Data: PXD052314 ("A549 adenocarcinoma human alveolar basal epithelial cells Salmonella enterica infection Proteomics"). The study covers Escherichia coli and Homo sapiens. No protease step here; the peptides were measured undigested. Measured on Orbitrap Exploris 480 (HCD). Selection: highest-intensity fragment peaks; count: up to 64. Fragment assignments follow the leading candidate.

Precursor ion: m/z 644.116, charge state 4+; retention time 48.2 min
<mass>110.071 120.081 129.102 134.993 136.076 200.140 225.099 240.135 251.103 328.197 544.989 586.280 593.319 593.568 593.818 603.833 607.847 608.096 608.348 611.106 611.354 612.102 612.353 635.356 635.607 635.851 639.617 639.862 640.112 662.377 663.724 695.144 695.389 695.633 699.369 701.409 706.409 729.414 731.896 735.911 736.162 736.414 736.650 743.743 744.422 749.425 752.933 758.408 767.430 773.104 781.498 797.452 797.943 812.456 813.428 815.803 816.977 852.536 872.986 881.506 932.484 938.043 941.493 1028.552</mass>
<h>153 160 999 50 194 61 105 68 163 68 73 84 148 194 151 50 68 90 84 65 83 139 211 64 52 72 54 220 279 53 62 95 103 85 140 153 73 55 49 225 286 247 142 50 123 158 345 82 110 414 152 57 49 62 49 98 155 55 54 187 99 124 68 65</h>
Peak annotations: 603.83 is y9 2+, 752.93 is y12 2+ +GLK, 816.98 is y13 2+ +K, 544.99 is y13 3+, 881.51 is y14 2+ +E, 938.04 is y15 2+ +L, 706.41 is y17 3+ +EI, 749.43 is y18 3+ +E, 773.10 is y19 3+ +A, 815.80 is y20 3+ +K, 612.10 is y20 4+, 328.20 is b4, 586.28 is b6 +EE, 699.37 is b7 +I, 812.46 is b8 +L, 941.49 is b9 +E, 744.42 is y12-NH3 2+, 872.99 is y14-NH3 2+, 240.14 is b3-NH3, 120.08 is b3-H2O 2+, 611.35 is b12-H2O 2+, 639.62 is precursor-H2O 4+, 639.86 is precursor-NH3 4+, 136.08 is imm(Y), 612.35 is y20 4+ isotope, 640.11 is precursor-NH3 4+ isotope
Match: GAKAEEILEKGLKVREYELRKN
Chance of being right: 90%
Runners-up: none found
Modifications: none; Molecular formula: C113H193N33O35; Monoisotopic mass: 2572.4337 Da; Share of listed intensity explained: 43%; Source protein: Large ribosomal subunit protein uL5 (RPL11, P62913); Location: 76-97